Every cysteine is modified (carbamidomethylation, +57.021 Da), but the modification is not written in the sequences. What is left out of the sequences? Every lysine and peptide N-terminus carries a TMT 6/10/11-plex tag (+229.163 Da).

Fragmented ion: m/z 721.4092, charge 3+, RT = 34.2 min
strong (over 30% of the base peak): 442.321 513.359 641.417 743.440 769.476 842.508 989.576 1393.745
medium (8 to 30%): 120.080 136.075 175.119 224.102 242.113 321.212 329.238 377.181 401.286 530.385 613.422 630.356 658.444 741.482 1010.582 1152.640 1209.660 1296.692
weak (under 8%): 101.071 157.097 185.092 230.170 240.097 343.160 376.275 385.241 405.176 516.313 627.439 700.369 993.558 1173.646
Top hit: VLAQQPSGYFVLNDILR
Match confidence: 0.99
Modified residues: only the fixed ones | Formula: C97[13C]4H161N24[15N]O27 | Backbone bonds with an ion: 15 of 16 | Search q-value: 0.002 | Source protein: Uncharacterized protein (CTHT_0025970, G0S697) | Protein positions: 140-156 | Organism: Chaetomium thermophilum | Precursor neutral mass: 2161.206 Da | Order not fixed by the main ion series: none
Peaks accounted for: 101.07 immonium Q; 120.08 immonium F; 136.08 immonium Y; 157.10 int PS-CO; 175.12 y1; 185.09 int PS; 224.10 int PSG-H2O; 230.17 cleaved tag; 242.11 int PSG; 329.24 b1; 343.16 int LND; 401.29 y3; 405.18 int PSGY; 442.32 b2; 513.36 b3; 516.31 y4; 613.42 a4; 630.36 y5; 641.42 b4; 741.48 a5; 743.44 y6; 769.48 b5; 842.51 y7; 989.58 y8; 993.56 b8-NH3; 1010.58 b8; 1152.64 y9; 1173.65 b9; 1209.66 y10; 1296.69 y11; 1393.75 y12

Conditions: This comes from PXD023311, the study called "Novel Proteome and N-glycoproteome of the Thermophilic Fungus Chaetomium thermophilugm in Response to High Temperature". The sample was obtained from Thermochaetoides thermophila. Enzymatic digestion was performed using trypsin. Spectra were acquired by HCD fragmentation; the instrument was Q Exactive Plus.